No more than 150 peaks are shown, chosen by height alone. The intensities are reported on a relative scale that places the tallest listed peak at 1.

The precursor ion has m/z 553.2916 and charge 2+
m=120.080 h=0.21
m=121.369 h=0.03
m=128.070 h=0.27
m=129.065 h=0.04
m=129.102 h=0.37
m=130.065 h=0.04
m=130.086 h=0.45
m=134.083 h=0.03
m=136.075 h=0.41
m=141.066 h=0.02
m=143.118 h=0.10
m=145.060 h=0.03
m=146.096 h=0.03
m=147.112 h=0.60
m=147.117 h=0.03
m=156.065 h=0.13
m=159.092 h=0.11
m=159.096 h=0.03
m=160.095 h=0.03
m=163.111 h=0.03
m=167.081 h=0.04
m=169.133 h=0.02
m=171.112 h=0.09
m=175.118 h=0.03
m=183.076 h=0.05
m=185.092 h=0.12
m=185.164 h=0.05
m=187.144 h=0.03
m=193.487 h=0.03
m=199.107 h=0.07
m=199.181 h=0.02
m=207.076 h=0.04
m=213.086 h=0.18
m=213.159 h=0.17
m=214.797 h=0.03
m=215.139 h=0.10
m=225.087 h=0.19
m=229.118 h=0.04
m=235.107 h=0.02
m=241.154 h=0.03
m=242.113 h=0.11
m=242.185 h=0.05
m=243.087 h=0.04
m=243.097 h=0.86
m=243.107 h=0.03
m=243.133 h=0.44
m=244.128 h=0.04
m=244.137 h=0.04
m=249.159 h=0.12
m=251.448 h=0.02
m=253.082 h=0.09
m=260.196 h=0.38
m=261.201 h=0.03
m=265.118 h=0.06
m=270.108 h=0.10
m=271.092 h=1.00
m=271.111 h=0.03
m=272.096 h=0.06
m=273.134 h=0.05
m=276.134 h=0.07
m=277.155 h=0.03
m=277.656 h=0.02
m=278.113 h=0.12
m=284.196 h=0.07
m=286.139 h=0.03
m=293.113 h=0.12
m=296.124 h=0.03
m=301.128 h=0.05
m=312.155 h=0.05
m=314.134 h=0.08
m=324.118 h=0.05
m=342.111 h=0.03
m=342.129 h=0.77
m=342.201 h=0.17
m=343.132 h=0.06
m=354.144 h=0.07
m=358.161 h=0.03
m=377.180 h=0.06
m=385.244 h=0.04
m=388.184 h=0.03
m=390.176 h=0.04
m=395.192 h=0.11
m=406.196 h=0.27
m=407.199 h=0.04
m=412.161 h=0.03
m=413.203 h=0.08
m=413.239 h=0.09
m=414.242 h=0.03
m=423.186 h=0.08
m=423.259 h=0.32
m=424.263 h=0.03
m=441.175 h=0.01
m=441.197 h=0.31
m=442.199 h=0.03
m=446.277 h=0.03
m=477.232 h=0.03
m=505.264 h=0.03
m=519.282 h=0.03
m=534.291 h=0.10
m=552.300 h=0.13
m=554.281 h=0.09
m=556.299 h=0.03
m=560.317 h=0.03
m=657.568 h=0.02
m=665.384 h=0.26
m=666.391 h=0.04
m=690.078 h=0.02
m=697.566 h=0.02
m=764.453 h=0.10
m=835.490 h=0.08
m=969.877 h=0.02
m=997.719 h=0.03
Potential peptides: {"[Delta:H(2)C(2)]-EDAVLEYLK": "90%"}
Precursor mass error: -1.5 ppm; Explained intensity: 74%; Species: Homo sapiens; Neutral mass: 1104.569 Da
Fragment assignments:
128.070 a1
129.102 y1-H2O
130.086 y1-NH3
136.075 Y immonium
143.118 internal-AV-CO
147.112 y1
156.065 b1
171.112 internal-AV
185.164 internal-VL-CO
213.159 internal-VL
215.139 internal-LE-CO
242.185 y2-H2O
243.097 a2
243.133 internal-LE
244.137 internal-LE M+1
249.159 internal-YL-CO
253.082 b2-H2O
260.196 y2
261.201 y2 M+1
265.118 internal-EY-CO
271.092 b2
272.096 b2 M+1
277.155 internal-YL
284.196 internal-AVL
286.139 internal-DAV
293.113 internal-EY
314.134 a3
324.118 b3-H2O
342.129 b3
342.201 internal-VLE
343.132 b3 M+1
388.184 internal-LEY-H2O
406.196 internal-LEY
407.199 internal-LEY M+1
413.203 a4
413.239 internal-AVLE
414.242 internal-AVLE M+1
423.186 b4-H2O
423.259 y3
424.263 y3 M+1
441.197 b4
442.199 b4 M+1
505.264 internal-VLEY
519.282 internal-LEYL
534.291 y4-H2O
665.384 y5
666.391 y5 M+1
764.453 y6
835.490 y7

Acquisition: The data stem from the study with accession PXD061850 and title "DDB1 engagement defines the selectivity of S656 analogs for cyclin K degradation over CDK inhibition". The biological source of the sample is Homo sapiens. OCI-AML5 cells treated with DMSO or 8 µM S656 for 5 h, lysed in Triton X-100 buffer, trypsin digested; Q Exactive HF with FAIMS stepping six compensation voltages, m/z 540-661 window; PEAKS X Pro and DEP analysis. Sample details: strain: OCI-AML5; material: cells. Enzyme used for proteolysis: trypsin. Which instrument and fragmentation? Q Exactive HF and HCD.